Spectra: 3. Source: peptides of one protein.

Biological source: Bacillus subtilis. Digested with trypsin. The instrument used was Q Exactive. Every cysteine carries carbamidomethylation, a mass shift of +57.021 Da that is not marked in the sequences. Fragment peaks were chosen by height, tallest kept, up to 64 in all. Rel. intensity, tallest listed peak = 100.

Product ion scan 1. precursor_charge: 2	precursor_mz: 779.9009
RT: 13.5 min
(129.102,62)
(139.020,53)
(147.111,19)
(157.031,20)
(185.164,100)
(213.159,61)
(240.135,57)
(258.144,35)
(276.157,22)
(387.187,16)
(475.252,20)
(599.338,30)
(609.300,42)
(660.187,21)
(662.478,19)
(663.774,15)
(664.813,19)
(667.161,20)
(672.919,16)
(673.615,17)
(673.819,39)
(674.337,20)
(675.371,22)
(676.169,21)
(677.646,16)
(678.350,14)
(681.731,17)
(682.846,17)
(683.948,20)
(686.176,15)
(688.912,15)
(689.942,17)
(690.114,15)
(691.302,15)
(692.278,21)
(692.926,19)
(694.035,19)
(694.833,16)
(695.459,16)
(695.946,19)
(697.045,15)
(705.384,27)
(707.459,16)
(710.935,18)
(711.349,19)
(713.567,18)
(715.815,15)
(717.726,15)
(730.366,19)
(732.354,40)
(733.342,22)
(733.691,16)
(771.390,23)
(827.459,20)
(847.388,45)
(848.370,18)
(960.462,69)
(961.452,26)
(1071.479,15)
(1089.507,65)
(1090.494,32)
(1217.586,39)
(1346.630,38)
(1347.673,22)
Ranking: {"VIEKELDEQAQEK": "very strong"}
What each peak is: a2 at 185.164; y8 at 960.462; y9 at 1089.507; y1-H2O at 129.102; b2 at 213.159; y7 at 847.388; y10^2 at 609.300; y6 at 732.354; y10 at 1217.586; y11^2 at 673.819; y11 at 1346.630; y2-H2O at 258.144; b5 at 599.338; precursor-NH3^2 at 771.390; y2 at 276.157; b7 at 827.459; y4 at 475.252; y1 at 147.111; y12^2 at 730.366; y11-H2O^2 at 664.813; y3-NH3 at 387.187; y9-H2O at 1071.479

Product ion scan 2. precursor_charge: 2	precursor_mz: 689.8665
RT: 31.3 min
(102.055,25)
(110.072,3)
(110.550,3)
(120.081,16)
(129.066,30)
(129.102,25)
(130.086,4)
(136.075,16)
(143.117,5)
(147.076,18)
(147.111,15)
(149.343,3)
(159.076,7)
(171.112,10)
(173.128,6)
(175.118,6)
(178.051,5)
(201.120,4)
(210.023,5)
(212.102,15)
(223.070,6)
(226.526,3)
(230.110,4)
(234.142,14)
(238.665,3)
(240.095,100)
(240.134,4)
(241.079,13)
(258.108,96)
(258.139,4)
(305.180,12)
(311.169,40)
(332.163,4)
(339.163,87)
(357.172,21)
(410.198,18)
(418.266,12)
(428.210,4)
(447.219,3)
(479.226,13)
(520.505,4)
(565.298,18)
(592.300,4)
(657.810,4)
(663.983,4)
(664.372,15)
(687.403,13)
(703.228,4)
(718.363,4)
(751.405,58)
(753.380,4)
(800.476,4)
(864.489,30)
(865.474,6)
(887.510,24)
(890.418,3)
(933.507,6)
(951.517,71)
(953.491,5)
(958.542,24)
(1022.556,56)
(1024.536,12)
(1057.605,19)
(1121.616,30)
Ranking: {"EQVASLSVM[+15.9949]IASK": "very strong"}
What each peak is: b2-H2O at 240.095; b2 at 258.108; b3-H2O at 339.163; y9 at 951.517; y7 at 751.405; y10 at 1022.556; y8 at 864.489; y11 at 1121.616; y1-H2O at 129.102; a1 at 102.055; b3 at 357.172; b4-H2O at 410.198; y5 at 565.298; y1 at 147.111; y6 at 664.372; y2 at 234.142; b2-NH3 at 241.079; y7-CH4SO at 687.403; y3 at 305.180; y4 at 418.266; internal-VA at 171.112; internal-AS at 159.076; y9-H2O at 933.507; internal-VA-CO at 143.117; y1-NH3 at 130.086; b4 at 428.210; a2 at 230.110; internal-M[+15.9949]IA at 332.163

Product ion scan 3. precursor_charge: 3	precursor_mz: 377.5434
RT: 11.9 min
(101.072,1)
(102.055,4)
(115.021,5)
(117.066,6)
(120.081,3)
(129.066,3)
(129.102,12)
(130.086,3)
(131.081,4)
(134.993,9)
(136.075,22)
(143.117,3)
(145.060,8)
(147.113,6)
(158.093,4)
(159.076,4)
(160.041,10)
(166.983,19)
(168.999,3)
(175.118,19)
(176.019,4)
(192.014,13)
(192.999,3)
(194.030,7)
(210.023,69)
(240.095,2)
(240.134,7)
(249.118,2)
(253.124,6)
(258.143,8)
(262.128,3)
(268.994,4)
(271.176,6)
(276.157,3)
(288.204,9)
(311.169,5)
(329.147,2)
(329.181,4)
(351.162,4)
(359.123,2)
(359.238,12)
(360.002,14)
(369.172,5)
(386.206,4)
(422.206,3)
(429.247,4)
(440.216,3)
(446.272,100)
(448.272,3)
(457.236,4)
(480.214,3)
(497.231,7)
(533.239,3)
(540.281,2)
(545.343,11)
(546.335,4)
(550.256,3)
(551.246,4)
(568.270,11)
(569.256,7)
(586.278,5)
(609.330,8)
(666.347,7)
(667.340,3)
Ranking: {"EKEQAVSALR": "very strong"}
What each peak is: y4 at 446.272; y1 at 175.118; y3 at 359.238; y5 at 545.343; b5-H2O at 568.270; y2 at 288.204; b2 at 258.143; b4-H2O at 497.231; b2-H2O at 240.134; b5-NH3 at 569.256; y2-NH3 at 271.176; b3-H2O at 369.172; b5 at 586.278; internal-SA at 159.076; internal-KEQA at 457.236; a1 at 102.055; internal-SA-CO at 131.081; y4-NH3 at 429.247; internal-AVSA at 329.181; y1-NH3 at 158.093; b8^2 at 422.206; b6-H2O at 667.340; b4-H2O^2 at 249.118; internal-EQA at 329.147; immonium Q at 101.072

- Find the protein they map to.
  ATP synthase subunit b (atpF, P37814).

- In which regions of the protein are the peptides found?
  EKEQAVSALR (122-131), EQVASLSVMIASK (132-144), VIEKELDEQAQEK (145-157).

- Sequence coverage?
  A total of 36 of 170 residues (21%).